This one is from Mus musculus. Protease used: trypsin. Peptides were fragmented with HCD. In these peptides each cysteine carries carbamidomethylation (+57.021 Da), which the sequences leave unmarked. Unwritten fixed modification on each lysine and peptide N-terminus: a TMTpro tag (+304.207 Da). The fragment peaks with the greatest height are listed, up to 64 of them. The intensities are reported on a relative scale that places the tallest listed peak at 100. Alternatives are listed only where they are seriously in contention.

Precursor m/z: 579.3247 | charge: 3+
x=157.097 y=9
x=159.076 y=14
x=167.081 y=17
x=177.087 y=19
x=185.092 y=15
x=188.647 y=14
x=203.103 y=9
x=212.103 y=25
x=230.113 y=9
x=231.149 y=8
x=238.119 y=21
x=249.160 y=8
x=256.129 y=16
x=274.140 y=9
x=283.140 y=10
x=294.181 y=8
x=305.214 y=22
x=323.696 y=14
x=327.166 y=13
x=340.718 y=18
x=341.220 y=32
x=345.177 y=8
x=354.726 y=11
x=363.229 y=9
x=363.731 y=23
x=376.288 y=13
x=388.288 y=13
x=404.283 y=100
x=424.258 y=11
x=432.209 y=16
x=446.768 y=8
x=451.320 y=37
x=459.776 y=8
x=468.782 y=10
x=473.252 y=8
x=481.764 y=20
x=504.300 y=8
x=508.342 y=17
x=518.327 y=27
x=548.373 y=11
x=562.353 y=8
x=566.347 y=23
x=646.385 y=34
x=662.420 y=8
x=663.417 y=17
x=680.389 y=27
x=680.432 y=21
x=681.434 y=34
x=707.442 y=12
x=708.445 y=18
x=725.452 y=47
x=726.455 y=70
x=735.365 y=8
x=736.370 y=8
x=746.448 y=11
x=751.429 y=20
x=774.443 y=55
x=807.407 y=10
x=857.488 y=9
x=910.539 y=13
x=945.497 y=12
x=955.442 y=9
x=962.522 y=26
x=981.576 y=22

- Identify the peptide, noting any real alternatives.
  VNQQPNANDK, 99%

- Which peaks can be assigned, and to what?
  283.140 int. PNA, 305.214 cleaved tag, 376.288 a1, 404.283 b1, 451.320 y1, 473.252 y6-NH3²⁺, 481.764 y6²⁺, 518.327 b2, 566.347 y2, 646.385 b3, 680.389 y3, 746.448 a4, 751.429 y4, 774.443 b4, 945.497 y6-NH3, 962.522 y6

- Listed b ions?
  b1, b2, b3 and b4.

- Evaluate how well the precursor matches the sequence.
  m/z (calc) = 579.3243; error = +0.7 ppm.